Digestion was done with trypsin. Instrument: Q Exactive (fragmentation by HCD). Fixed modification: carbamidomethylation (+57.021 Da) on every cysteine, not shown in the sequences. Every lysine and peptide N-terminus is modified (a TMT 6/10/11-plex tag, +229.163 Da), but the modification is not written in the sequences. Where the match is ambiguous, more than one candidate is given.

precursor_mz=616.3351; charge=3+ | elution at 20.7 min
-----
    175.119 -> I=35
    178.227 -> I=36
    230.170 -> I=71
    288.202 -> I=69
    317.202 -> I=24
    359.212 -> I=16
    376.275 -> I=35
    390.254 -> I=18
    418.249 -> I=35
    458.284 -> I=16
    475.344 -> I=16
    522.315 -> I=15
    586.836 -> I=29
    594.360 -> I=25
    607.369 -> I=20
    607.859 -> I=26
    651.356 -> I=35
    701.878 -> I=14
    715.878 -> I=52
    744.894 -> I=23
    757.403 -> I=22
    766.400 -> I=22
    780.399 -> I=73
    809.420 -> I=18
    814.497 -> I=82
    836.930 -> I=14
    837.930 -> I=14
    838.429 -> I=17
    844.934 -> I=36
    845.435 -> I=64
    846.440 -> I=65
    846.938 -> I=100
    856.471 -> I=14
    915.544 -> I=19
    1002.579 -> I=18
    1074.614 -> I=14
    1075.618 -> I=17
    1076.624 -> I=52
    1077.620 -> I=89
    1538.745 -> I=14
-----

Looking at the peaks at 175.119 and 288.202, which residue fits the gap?
The residue matching the gap of 113.083 is leucine or isoleucine (L/I), residue mass 113.084.

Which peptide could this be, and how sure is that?
EAQKQEEEELR
ID confidence: near certain, 99%

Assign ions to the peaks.
175.119: y1+ | 230.170: whole tag | 288.202: y2+ | 359.212: b1+ | 458.284: b4++ | 522.315: b5++ | 586.836: b6++ | 651.356: b7++ | 715.878: b8++ | 744.894: y10++ | 780.399: b9++
Probably mixed in: STPNQVK, 2+, precursor 616.37. Ions: 376.275: y1+ | 418.249: b2+ | 475.344: y2+ | 757.403: b5+ | 814.497: y5+ | 856.471: b6+ | 915.544: y6+